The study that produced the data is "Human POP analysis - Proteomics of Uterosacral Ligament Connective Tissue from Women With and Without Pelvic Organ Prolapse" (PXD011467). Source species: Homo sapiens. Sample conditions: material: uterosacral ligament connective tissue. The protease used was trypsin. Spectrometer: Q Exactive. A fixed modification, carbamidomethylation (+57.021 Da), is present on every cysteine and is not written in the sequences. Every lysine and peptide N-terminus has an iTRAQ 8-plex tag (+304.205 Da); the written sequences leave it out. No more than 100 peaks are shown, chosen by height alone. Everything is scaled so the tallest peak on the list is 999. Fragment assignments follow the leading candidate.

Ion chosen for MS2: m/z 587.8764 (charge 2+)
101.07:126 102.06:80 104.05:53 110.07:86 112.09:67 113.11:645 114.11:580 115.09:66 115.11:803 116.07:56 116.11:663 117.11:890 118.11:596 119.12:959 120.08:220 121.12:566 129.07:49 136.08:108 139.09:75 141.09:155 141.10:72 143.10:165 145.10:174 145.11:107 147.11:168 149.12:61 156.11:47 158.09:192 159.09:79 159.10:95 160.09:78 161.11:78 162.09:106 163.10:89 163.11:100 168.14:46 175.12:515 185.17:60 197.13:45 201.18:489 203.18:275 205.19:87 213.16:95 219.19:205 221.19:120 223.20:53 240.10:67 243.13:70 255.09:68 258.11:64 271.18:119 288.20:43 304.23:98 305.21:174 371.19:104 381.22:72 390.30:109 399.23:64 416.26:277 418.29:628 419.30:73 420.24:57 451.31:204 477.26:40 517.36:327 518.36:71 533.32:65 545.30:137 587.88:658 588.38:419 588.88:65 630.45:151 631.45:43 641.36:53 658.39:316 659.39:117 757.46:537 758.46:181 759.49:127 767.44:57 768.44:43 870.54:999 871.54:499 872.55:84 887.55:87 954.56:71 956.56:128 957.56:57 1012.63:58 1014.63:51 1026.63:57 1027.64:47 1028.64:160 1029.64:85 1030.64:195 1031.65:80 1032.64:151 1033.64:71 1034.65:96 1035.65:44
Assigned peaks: {"175.12": "y1 +R", "288.20": "y2 +L", "416.26": "y3 +Q", "545.30": "y4 +E", "658.39": "y5 +L", "757.46": "y6 +V", "418.29": "b1 +L", "517.36": "b2 +V", "630.45": "b3 +L", "759.49": "b4 +E", "887.55": "b5 +Q", "158.09": "y1-NH3", "271.18": "y2-NH3", "399.23": "y3-NH3", "641.36": "y5-NH3", "390.30": "a1", "587.88": "precursor++", "371.19": "internal-LEQ", "101.07": "immonium Q", "102.06": "immonium E", "112.09": "immonium R-NH3", "113.11": "reporter", "114.11": "reporter", "115.11": "reporter", "116.11": "reporter", "117.11": "reporter", "118.11": "reporter", "119.12": "reporter", "121.12": "reporter", "419.30": "b1 isotope", "518.36": "b2 isotope", "588.38": "precursor++ isotope", "588.88": "precursor++ 2nd isotope", "631.45": "b3 isotope", "659.39": "y5 isotope", "758.46": "y6 isotope"}
Plausible peptides:
- LVLEQLR	99%
Modifications: only the fixed ones; Matched intensity: 59%; Backbone bonds with an ion: 6 of 6; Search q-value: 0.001; From protein: Myosin-11 (MYH11, P35749)